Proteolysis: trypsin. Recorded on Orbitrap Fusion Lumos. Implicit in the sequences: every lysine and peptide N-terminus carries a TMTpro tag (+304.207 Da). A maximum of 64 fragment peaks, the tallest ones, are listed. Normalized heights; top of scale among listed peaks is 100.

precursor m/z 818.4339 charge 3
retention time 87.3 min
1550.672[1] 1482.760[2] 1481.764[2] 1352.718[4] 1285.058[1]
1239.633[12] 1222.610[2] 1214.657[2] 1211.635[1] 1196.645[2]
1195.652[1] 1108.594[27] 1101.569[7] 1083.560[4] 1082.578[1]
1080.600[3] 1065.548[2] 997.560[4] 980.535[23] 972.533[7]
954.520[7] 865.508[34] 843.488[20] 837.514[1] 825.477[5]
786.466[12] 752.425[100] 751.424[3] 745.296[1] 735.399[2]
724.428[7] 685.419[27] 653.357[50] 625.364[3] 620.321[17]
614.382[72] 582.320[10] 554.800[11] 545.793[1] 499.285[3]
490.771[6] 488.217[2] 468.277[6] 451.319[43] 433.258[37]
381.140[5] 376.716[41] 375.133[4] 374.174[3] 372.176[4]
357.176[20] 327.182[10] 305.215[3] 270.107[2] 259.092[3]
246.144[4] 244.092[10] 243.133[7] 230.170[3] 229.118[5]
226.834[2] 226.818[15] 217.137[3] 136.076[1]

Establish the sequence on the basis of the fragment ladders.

From precursor m/z 818.4339 and charge 3+, the neutral mass comes to 2452.280 Da.

Take water plus a proton (19.018) as the start and read the y series from the C-terminus:
y1 451.319: +432.301 = K(+304.21)
y2 614.382: +163.063 = Y
y3 685.419: +71.037 = A
y4 786.466: +101.047 = T
y5 843.488: +57.022 = G
y6 972.533: +129.045 = E
y7 1101.569: +129.036 = E
y8 1214.657: +113.088 = L/I
Beyond the last y ion, up to the whole peptide (MH+): 1238.63 = a gap of unknown composition

b series, N-terminal residue first, counted from a proton (1.007):
b1 468.277: +467.270 = Y with the terminal +304.21
b2 582.320: +114.043 = N
b3 653.357: +71.037 = A
b4 752.425: +99.068 = V
b5 865.508: +113.083 = L/I
b6 980.535: +115.027 = D
b7 1108.594: +128.059 = Q
b8 1239.633: +131.039 = M
b9 1352.718: +113.085 = L/I
b10 1481.764: +129.046 = E

The match is the peptide YNAVIDQMLEEGTAYK. Its calculated mass is 2452.281 Da. These steps cannot tell L from I.

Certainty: 99%
Explained peaks:
b4: 752.425
y2: 614.382
b3: 653.357
y1: 451.319
b5: 865.508
y3: 685.419
b7: 1108.594
b6: 980.535
int(IDQ): 357.176
y5: 843.488
b8: 1239.633
y4: 786.466
int(DQ): 244.092
b2: 582.320
y6: 972.533
a4: 724.428
int(LE): 243.133
y6-H2O: 954.520
y7: 1101.569
b1: 468.277
int(ID): 229.118
y5-H2O: 825.477
b9: 1352.718
int(DQM): 375.133
y7-H2O: 1083.560
int(LEE): 372.176
a3: 625.364
int(MLE): 374.174
a7: 1080.600
int(EE): 259.092
cleaved tag: 305.215
y8: 1214.657
int(IDQM): 488.217
b10 M+1: 1482.760
y8-H2O: 1196.645
b4-NH3: 735.399
b10: 1481.764
b8-NH3: 1222.610
a5: 837.514
a8: 1211.635
imm Y: 136.076